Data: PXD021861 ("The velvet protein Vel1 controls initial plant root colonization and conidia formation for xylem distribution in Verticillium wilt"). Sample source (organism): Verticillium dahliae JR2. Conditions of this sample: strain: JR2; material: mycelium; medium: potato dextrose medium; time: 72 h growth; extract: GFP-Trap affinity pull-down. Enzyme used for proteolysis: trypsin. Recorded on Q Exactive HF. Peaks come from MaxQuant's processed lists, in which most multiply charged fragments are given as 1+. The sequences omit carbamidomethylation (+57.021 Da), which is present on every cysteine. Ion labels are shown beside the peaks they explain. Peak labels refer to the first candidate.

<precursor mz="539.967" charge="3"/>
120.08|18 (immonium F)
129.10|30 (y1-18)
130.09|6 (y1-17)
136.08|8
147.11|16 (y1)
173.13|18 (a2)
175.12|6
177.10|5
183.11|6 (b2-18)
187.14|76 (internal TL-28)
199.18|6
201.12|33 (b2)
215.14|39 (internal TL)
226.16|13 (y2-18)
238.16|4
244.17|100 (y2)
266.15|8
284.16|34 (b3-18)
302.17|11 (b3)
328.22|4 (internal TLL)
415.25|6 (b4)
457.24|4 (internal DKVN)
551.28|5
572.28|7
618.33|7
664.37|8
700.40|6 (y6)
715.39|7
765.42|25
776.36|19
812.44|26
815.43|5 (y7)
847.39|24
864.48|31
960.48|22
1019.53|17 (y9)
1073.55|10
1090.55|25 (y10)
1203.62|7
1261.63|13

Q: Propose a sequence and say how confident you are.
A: ISTLLAGFDKVNDPK
Probability: 0.99
Lower-ranked matches: -